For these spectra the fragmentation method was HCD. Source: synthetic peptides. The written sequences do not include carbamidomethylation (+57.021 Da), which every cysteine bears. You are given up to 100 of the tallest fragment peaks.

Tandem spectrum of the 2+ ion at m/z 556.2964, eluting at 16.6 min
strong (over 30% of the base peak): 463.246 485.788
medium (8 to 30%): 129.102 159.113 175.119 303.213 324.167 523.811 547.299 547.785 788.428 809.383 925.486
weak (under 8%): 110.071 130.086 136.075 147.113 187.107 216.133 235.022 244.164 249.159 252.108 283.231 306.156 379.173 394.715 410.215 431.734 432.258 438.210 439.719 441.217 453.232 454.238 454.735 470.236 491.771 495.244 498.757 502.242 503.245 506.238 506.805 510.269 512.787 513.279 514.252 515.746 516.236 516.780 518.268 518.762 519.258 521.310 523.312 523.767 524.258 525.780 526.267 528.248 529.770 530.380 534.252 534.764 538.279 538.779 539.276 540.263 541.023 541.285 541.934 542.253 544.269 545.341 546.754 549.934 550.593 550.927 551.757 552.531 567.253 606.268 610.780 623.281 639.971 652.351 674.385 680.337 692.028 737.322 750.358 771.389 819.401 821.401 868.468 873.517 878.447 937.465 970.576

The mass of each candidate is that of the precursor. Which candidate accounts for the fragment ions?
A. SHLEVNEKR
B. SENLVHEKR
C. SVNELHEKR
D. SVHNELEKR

D (SVHNELEKR). Match counts for b and y ions: 7 for A, 7 for B, 10 for C and 15 for D.

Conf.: secure, 99%
Peak labels:
- H immonium, 110.07
- a(2), 159.11
- y(1), 175.12
- b(2), 187.11
- int(HN), 252.11
- y(2), 303.21
- b(3)-H2O, 306.16
- b(3), 324.17
- y(6)^2, 394.72
- a(4), 410.22
- y(3), 432.26
- b(4), 438.21
- y(7)-H2O^2, 454.24
- y(7)-NH3^2, 454.74
- y(7)^2, 463.25
- y(4), 545.34
- precursor-NH3^2, 547.79
- b(5), 567.25
- y(5), 674.39
- b(6), 680.34
- y(6), 788.43
- b(7), 809.38
- y(7), 925.49